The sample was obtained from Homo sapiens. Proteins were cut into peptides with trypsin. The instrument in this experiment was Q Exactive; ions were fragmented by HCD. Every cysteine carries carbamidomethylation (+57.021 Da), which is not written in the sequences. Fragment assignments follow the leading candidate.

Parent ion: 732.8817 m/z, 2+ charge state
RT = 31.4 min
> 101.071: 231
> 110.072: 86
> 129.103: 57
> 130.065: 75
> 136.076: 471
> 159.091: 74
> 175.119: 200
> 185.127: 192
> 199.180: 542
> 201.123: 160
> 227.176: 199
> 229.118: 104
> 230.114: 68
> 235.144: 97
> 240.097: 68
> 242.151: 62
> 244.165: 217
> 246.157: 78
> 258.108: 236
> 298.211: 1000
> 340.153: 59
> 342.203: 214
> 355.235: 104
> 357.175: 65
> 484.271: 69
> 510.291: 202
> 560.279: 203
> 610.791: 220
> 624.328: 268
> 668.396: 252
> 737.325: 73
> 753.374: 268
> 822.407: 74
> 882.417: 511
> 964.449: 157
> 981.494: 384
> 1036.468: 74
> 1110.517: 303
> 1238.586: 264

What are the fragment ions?
101.071	imm(Q)
185.127	y1
199.180	a2
201.123	int(EV-CO)
227.176	b2
229.118	int(EV)
230.114	int(QE-CO)
240.097	int(QE-H2O)
242.151	int(IQ)
258.108	int(QE)
298.211	y2
355.235	b3
357.175	int(QEV)
484.271	b4
510.291	y4
610.791	y10-H2O++
624.328	y5
753.374	y6
882.417	y7
964.449	y8-NH3
981.494	y8
1110.517	y9
1238.586	y10

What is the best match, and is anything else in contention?
IIQEVEENPDLR[Label:13C(6)15N(4)]
Certainty: very strong

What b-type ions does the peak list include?
b2, b3 and b4.

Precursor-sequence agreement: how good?
The mass error is -0.5 ppm, as the calculated m/z is 732.8820.